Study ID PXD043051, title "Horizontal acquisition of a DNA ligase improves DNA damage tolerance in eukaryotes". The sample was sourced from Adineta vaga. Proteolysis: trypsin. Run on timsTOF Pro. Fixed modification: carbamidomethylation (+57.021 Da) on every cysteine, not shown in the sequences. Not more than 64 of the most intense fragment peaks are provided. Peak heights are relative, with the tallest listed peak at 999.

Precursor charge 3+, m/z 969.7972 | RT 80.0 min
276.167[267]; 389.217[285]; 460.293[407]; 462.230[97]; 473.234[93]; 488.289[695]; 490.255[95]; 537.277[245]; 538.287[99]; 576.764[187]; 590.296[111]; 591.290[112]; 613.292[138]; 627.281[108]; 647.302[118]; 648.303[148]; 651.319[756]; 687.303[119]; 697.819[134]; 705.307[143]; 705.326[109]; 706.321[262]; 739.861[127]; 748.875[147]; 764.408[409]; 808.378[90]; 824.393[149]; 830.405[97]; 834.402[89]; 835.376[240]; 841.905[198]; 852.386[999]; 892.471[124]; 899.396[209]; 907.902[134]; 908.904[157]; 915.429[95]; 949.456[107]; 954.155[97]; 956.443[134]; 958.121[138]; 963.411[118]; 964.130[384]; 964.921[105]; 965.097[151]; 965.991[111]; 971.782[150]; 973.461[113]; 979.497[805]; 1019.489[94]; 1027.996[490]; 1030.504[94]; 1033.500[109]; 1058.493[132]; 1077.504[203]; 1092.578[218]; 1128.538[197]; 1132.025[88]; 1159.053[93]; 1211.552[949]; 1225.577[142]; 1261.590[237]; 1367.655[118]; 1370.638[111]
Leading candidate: YGLQEDFPQFSTSNNSISQLNNFTR (0.99)
PTMs: none; Calculated mass: 2906.3471 Da; Precursor error: +7.8 ppm; Matched intensity: 34%; Cleavages seen: 12 of 24; Order not shown by the fragments: Y1-Q4, D6-F7, P8-Q9, S11-S16, N22-F23, T24-R25
Explained peaks: {"276.167": "y2", "537.277": "y4", "651.319": "y5", "764.408": "y6", "892.471": "y7", "979.497": "y8", "490.255": "y8^2", "1092.578": "y9", "841.905": "y15^2", "915.429": "y16^2", "1027.996": "y18^2", "1159.053": "y20^2", "462.230": "b4", "538.287": "y9-NH3^2", "1019.489": "y18-NH3^2", "835.376": "b7-H2O", "964.130": "precursor-NH3^3"}